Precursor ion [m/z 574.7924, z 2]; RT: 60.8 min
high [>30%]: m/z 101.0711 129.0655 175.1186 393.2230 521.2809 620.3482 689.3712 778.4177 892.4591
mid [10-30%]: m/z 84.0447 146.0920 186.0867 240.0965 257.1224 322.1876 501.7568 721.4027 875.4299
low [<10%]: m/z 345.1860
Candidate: AGQNGTVQAFR, near certain, 99%
Mods: none; Formula: C48H77N17O16; Precursor error: -2.8 ppm; Bonds covered: 9 of 10; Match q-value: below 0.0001; Protein: Protease involved in Microcin B17 maturation and in sensitivity to the DNA gyrase inhibitor LetD (tldD, Q88PB0); Precursor neutral mass: 1147.570 Da; Residues the ladder does not order: A1-G2
Annotated peaks: {"y1": 175.12, "y2": 322.19, "y3": 393.22, "y4": 521.28, "y5": 620.35, "y6": 721.40, "y7": 778.42, "y8": 892.46, "b2": 129.07, "b3": 257.12, "y8-NH3": 875.43, "y9-H2O++": 501.76, "b3-NH3": 240.10, "a2": 101.07, "internal GQ": 186.09, "immonium Q-NH3": 84.04}

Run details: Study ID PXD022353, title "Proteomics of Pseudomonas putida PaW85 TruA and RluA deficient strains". The analysed material came from Pseudomonas putida KT2440. Conditions of this sample: strain: PaW85 (KT2440 isogenic); material: whole cells; genotype: rluA deletion; medium: M9 glucose + casamino acids; time: mid-log phase. The proteins were cleaved with trypsin. Acquisition was done on LTQ Orbitrap XL.